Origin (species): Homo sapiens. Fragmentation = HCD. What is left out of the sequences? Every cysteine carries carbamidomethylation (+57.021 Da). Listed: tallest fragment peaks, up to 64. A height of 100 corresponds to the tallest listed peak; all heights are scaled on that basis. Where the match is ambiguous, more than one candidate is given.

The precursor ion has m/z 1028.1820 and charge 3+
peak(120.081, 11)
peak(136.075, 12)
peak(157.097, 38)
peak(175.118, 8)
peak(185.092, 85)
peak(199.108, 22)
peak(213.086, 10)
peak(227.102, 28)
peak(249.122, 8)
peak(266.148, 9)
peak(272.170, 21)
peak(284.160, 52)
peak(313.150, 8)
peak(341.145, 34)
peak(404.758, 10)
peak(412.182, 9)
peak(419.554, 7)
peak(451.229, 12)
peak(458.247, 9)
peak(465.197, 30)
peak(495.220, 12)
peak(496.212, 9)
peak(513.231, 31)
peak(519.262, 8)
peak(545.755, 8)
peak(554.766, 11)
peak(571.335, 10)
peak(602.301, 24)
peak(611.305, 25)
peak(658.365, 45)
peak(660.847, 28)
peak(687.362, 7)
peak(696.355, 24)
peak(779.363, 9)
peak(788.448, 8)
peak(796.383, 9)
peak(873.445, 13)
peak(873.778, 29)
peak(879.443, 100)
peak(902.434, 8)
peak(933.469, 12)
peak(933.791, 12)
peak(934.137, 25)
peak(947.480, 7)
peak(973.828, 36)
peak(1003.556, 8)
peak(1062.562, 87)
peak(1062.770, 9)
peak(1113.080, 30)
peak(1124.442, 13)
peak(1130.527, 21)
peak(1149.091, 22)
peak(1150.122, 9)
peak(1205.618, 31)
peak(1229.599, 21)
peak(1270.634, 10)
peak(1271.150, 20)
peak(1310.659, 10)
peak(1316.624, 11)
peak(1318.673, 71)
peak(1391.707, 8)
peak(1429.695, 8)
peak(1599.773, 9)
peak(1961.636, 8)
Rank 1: YSPVPENATPNTIVAVLSVNDQDSGPNRK, 0.90
Mods: none; Precursor mass error: -4.1 ppm; Share of listed intensity explained: 37%; Species: Homo sapiens; Measured neutral mass: 3081.524 Da; Order taken from the database: Y1-V4, P5-E6, N7-A8, P10-V16, N20-D21, Q22-D23, G25-K29
Assigned peaks:
136.075  Y immonium
284.160  SPV internal
313.150  TPN internal
341.145  PEN internal
412.182  PENA internal
451.229  y8(2+)
513.231  PENAT internal
571.335  y5
658.365  y6
1062.562  y20(2+)
1113.080  y21(2+)
1130.527  y10
1205.618  y23(2+)
1229.599  y11
1316.624  y12
1318.673  y25(2+)
1429.695  y13